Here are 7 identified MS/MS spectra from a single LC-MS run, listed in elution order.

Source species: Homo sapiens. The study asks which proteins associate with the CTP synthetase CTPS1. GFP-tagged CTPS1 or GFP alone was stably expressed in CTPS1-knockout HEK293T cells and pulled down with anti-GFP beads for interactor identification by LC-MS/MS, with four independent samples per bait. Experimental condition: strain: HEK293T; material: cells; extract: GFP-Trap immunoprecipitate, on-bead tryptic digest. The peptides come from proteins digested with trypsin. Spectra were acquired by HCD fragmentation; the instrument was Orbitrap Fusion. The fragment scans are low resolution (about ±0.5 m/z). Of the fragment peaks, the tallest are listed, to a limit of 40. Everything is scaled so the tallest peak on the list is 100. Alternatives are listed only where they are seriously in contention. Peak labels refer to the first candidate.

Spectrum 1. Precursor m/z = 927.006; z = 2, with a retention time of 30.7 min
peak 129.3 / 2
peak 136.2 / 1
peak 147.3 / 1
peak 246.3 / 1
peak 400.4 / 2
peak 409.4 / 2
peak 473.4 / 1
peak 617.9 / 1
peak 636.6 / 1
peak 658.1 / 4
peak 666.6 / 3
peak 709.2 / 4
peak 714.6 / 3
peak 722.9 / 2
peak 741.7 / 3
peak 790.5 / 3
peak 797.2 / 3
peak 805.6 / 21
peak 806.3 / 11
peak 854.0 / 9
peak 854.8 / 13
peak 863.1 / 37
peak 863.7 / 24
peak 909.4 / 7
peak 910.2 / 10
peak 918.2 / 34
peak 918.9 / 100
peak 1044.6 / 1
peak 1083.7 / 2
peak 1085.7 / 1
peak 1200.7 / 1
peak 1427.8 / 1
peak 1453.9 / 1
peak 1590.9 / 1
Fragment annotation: y1-H2O+ at 129.3; immonium Y at 136.2; y1+ at 147.3; y2+ at 246.3; b3+ at 400.4; y3+ at 409.4; b11++ at 666.6; b12++ at 722.9; y13++ at 805.6; b14++ or y14-H2O++ at 854.0; y14++ at 863.1; precursor-H2O++ at 918.2; b8-NH3+ at 1044.6; b10-NH3+ at 1200.7; b13-NH3+ at 1590.9
Putative IDs: {"QDRITRYQGVNLYVK": 0.99}

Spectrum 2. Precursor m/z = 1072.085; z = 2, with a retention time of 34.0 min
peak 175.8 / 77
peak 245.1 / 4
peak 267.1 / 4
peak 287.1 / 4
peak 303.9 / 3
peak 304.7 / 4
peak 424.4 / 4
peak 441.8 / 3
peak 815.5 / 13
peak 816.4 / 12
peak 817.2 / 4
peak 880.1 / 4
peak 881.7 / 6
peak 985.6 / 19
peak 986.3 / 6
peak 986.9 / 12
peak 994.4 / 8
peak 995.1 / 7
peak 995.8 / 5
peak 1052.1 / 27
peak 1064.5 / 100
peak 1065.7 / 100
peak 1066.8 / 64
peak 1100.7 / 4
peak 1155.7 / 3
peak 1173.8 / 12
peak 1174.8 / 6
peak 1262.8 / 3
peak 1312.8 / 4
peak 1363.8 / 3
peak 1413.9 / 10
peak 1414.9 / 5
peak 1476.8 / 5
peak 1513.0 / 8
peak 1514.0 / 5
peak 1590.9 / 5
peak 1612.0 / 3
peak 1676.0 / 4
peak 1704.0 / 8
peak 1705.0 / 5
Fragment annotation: y7+ at 881.7; y9-H2O+ at 1155.7; y9+ at 1173.8; y9+ isotope at 1174.8; b11+ at 1262.8; y10-NH3+ at 1312.8; b12+ at 1363.8; y11-NH3+ at 1413.9; y11-NH3+ isotope at 1414.9; b13+ at 1476.8; y12-NH3+ at 1513.0; y12-NH3+ isotope at 1514.0; b14+ at 1590.9; y13-NH3+ at 1612.0; a15+ at 1676.0; b15+ at 1704.0; b15+ isotope at 1705.0
Putative IDs: {"SAINEVVTREYTINIHKR": 0.90}

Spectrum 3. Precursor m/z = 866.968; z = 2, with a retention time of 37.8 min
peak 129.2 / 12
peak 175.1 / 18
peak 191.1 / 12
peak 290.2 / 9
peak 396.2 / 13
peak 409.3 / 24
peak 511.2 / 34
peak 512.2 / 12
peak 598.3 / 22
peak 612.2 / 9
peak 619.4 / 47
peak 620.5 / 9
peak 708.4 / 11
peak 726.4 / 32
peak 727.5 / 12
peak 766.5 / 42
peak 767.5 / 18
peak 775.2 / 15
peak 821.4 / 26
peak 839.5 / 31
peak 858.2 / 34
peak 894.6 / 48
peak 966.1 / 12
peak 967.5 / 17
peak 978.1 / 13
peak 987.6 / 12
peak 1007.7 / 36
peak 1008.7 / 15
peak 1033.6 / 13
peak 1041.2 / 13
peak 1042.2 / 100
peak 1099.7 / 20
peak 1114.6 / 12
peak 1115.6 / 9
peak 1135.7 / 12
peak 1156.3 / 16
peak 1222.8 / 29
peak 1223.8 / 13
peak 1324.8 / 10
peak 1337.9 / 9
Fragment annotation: y1+ at 175.1; b3+ at 396.2; y3+ at 409.3; b4+ at 511.2; b4+ isotope at 512.2; b5+ at 598.3; y10++ at 612.2; y5+ at 619.4; y5+ isotope at 620.5; b6-H2O+ at 708.4; b6+ at 726.4; b6+ isotope at 727.5; y6+ at 766.5; y6+ isotope at 767.5; b7-H2O+ at 821.4; b7+ at 839.5; precursor-H2O++ at 858.2; y7+ at 894.6; b8+ at 967.5; y8+ at 1007.7; y8+ isotope at 1008.7; b9+ at 1114.6; b9+ isotope at 1115.6; y9+ at 1135.7; y10+ at 1222.8; y10+ isotope at 1223.8; b11+ at 1324.8; y11+ at 1337.9
Putative IDs: {"(-17.03)-QFHDSKIKFPLPHR": 0.99}

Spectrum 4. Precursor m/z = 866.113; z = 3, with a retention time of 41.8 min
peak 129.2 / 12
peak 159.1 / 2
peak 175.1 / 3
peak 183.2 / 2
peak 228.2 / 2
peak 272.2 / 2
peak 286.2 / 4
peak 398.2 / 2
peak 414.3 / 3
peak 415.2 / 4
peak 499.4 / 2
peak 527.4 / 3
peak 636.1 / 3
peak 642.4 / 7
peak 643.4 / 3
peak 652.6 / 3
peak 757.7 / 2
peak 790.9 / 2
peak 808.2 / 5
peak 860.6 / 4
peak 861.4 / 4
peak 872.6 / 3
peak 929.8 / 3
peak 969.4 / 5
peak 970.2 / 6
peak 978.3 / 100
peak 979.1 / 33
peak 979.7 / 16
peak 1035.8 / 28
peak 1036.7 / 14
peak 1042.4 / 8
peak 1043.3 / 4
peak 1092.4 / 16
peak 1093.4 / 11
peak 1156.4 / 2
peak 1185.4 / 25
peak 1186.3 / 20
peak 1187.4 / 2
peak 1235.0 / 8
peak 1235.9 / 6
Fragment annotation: immonium W at 159.1; y1+ at 175.1; b2+ at 228.2; y3-H2O+ at 398.2; b3+ at 414.3; b4+ at 527.4; y11++ at 636.1; b5+ at 642.4; b5+ isotope at 643.4; y13++ at 757.7; y15++ at 872.6; y16++ at 929.8; y17++ at 978.3; y18++ at 1035.8; y19++ at 1092.4; y20++ at 1185.4
Putative IDs: {"KVWLDPNETNEIANANSRQQIR": 0.99}

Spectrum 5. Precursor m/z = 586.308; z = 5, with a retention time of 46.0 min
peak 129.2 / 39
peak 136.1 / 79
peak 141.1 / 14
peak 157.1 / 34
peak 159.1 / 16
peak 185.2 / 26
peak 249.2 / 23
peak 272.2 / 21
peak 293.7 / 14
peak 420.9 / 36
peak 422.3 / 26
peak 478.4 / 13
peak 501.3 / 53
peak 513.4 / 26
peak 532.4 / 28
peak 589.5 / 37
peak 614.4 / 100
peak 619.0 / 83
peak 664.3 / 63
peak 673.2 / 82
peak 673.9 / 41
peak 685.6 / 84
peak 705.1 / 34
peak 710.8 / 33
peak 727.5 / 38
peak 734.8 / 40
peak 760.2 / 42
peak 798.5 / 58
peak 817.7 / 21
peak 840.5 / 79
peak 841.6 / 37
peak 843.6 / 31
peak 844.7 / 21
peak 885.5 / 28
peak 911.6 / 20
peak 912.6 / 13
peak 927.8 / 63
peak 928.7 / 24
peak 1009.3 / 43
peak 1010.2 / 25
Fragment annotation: immonium Y at 136.1; y1-H2O+ at 157.1; y2+ at 272.2; y7++ at 420.9; b4+ at 501.3; y4+ at 513.4; b15+++ at 589.5; b5+ at 614.4; y16+++ at 619.0; y17+++ at 673.2; y18+++ at 710.8; b6+ at 727.5; y19+++ at 734.8; y13++ at 760.2; b7+ at 798.5; y14++ at 817.7; y7+ at 840.5; y7+ isotope at 841.6; b22+++ at 843.6; b8+ at 911.6; b8+ isotope at 912.6; y16++ at 927.8; y17++ at 1009.3
Putative IDs: {"SRQELIALYGYDIRSAHNPDDIKPR": 0.99}

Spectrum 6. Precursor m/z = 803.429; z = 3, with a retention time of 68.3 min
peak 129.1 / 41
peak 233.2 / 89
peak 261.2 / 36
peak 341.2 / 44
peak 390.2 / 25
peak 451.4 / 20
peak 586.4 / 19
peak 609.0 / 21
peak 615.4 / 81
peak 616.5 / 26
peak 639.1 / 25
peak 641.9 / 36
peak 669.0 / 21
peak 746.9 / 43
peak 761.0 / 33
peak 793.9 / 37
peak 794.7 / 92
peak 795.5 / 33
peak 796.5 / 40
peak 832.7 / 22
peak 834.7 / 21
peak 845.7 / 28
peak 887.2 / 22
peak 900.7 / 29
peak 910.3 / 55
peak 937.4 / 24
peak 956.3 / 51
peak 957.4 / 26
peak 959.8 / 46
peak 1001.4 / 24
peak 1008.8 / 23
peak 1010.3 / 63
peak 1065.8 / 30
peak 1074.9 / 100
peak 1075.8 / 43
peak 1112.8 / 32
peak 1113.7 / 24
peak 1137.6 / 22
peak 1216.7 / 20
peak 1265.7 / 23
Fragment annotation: y1-H2O+ at 129.1; a2+ at 233.2; b2+ at 261.2; y3+ or b3+ at 390.2; y5+ at 615.4; y5+ isotope at 616.5; b7+ at 832.7; y14++ at 845.7; y15++ at 910.3; b16-H2O++ or b16-NH3++ at 937.4; y16++ at 959.8; y17++ or b17++ at 1010.3; y18++ at 1074.9
Putative IDs: {"FLETVELQISLKNYDPQKDK": 0.90}

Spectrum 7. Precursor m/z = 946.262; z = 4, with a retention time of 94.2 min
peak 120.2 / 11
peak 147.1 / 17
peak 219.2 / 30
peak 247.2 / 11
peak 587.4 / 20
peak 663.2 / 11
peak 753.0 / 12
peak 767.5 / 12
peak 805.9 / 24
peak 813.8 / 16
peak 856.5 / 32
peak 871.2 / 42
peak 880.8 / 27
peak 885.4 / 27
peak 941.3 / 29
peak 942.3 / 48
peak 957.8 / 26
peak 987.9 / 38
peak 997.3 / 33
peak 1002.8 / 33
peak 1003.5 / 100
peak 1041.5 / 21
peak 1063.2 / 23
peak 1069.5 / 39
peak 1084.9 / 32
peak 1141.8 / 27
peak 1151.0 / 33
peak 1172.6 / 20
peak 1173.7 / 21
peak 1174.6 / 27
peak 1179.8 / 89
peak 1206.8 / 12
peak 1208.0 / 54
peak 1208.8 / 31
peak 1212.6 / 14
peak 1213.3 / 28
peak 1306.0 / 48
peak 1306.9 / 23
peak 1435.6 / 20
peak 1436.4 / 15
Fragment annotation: immonium F at 120.2; y1+ at 147.1; a2+ at 219.2; b2+ at 247.2; b6+ at 663.2; y20+++ at 767.5; y21+++ at 805.9; y23+++ at 871.2; y16++ at 880.8; a8+ at 885.4; y18++ at 987.9; y27+++ or b18-H2O++ at 1002.8; y19++ at 1069.5; y20-H2O++ at 1141.8; y20++ at 1151.0; b11+ at 1172.6; y32+++ at 1179.8; y21++ at 1208.0; y33+++ at 1212.6; y23++ at 1306.0; y26++ at 1435.6
Putative IDs: {"FVDGLMIHSGDPVNYYVDTAVRHVLLRQGVLGIK": 0.90}